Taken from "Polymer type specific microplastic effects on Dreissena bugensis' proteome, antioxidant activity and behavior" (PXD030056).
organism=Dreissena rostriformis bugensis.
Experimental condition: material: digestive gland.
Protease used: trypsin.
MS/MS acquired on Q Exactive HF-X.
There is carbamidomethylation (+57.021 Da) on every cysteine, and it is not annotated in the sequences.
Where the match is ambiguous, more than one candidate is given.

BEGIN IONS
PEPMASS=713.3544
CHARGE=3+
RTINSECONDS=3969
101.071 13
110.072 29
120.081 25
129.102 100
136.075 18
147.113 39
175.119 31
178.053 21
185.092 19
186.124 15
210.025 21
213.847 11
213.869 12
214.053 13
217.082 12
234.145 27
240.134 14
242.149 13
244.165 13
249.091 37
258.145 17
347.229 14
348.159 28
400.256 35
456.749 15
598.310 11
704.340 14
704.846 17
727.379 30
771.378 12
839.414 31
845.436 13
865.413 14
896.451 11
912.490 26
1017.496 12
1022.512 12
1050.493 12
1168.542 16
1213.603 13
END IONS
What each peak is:
147.113 y1 +K
234.145 y2 +S
347.229 y3 +L
727.379 y7
912.490 y9 +GK
456.749 y9^2
839.414 y16^2
249.091 b2 +TM[Oxidation]
348.159 b3 +V
129.102 y1-H2O
185.092 b2-CH4SO
110.072 H immonium
Putative peptide: TM[Oxidation]VIHADVDDLGKGGHELSK [probable, 90%]
Modifications: oxidation on M2
Chemical formula: C90H148N26O32S
Precursor mass error: -2.8 ppm
Measured neutral mass: 2137.041 Da
Residues whose order the peaks leave open: T1-M2, H5-L11, G12-K13, G14-E17